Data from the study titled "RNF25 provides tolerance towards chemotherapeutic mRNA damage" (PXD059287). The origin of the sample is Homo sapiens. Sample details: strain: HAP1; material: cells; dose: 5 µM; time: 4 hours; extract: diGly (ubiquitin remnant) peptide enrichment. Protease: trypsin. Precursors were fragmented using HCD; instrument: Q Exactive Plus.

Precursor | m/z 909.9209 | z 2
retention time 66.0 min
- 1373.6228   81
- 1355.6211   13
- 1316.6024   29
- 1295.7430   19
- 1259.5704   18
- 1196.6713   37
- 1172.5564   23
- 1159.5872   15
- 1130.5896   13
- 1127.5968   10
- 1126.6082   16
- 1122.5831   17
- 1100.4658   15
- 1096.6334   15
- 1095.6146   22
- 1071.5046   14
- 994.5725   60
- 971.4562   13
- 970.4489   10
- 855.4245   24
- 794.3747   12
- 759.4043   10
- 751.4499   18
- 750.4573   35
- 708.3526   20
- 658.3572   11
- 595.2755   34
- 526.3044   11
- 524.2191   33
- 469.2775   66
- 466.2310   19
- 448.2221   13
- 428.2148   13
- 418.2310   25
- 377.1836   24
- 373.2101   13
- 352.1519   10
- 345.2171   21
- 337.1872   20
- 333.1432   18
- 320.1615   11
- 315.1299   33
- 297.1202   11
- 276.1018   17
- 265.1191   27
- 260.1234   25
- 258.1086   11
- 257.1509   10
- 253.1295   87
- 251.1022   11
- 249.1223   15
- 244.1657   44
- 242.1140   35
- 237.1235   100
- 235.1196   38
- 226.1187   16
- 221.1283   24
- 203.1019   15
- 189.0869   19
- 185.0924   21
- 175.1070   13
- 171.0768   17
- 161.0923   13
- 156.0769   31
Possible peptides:
#1 TSSGLGGSTTDFLEEW(kyn)K	probable
PTMs: oxidation to kynurenine on W16
Intensity explained: 29%
Bond coverage: 13 of 16
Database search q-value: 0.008
Species: Homo sapiens
Order not fixed by the main ion series: T1-S2, S3-G4, W16-K17
Explained peaks:
161.0923,a2
171.0768,b2-H2O
189.0869,b2
258.1086,b3-H2O
315.1299,b4-H2O
320.1615,y2-NH3
333.1432,b4
337.1872,y2
428.2148,b5-H2O
448.2221,y3-H2O
466.2310,y3
595.2755,y4
708.3526,y5
855.4245,y6
970.4489,y7
1071.5046,y8
1172.5564,y9
1259.5704,y10
1316.6024,y11
1355.6211,y12-H2O
1373.6228,y12